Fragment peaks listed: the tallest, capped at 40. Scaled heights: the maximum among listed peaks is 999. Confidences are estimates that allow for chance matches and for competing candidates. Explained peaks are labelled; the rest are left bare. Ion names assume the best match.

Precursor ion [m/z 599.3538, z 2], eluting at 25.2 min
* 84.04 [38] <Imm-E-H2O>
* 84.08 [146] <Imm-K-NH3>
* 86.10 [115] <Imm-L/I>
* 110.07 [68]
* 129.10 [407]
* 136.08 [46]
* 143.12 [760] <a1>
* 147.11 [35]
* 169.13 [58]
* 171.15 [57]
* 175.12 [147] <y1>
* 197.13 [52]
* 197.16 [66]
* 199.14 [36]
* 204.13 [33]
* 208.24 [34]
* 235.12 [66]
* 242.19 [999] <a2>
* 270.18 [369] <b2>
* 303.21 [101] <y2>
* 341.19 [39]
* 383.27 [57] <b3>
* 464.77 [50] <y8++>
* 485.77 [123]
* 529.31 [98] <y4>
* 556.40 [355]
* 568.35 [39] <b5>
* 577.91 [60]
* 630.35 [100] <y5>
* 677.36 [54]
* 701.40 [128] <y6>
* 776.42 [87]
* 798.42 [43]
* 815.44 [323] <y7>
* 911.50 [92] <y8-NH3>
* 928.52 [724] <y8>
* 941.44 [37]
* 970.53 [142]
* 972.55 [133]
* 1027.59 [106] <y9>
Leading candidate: (+57.02)-IVLNATPEKR - 40%; alternatively (+57.02)-LVLNATPEKR - 40%
Mass alone cannot separate the I and L versions.

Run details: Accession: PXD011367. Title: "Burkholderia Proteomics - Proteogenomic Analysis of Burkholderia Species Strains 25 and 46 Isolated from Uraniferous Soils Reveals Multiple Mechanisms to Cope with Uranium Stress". Sample from Burkholderia sp. H5.7(2011). Conditions of this sample: strain: SRS-46; genome: SAMN08567954; material: cells; treatment: uranyl nitrate; dose: 1000 µM uranium; time: 1 day; medium: 4 M medium with 0.04% yeast extract. Digestion of the proteins employed trypsin. Measurements were performed with Q Exactive as the instrument.